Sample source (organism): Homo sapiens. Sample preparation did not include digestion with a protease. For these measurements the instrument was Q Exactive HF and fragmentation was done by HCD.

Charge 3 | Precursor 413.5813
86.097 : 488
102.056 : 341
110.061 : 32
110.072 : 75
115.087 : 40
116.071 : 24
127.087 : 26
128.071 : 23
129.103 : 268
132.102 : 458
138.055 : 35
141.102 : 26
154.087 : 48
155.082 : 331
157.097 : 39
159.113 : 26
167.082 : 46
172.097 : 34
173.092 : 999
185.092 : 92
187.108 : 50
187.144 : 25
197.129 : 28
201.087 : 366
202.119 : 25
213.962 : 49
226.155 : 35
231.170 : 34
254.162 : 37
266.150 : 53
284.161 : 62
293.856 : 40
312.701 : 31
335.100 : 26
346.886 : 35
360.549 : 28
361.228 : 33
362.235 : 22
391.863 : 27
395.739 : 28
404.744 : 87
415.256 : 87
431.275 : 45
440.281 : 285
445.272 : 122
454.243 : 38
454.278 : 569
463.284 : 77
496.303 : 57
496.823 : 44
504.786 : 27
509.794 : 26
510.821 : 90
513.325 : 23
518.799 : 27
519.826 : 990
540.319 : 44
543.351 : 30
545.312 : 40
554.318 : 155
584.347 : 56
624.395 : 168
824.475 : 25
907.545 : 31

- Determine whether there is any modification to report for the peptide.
  No.

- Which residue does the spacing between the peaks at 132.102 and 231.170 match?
  A residue mass of 99.068, that of valine (V), matches the observed gap of 99.068.

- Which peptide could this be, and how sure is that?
  1. AEPRNKKPSVL 99%

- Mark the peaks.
  a2 = 173.092; y9²⁺ = 519.826; immonium L/I = 86.097; y1 = 132.102; b2 = 201.087; immonium E = 102.056; int(PRNKK) = 624.395; b10²⁺ = 554.318; int(PS) = 185.092; y9-H2O²⁺ = 510.821; y4 = 415.256; int(PSV) = 284.161; int(PRNK) = 496.303; y10²⁺ = 584.347; int(PSV-H2O) = 266.150; int(SV) = 187.108; int(PS-H2O) = 167.082; b10-H2O²⁺ = 545.312; int(PS-CO) = 157.097; b4 = 454.243; int(PR) = 254.162; int(KP) = 226.155; y9³⁺ = 346.886; y2 = 231.170; y5 = 543.351; b9²⁺ = 504.786; int(SV-CO) = 159.113; b7 = 824.475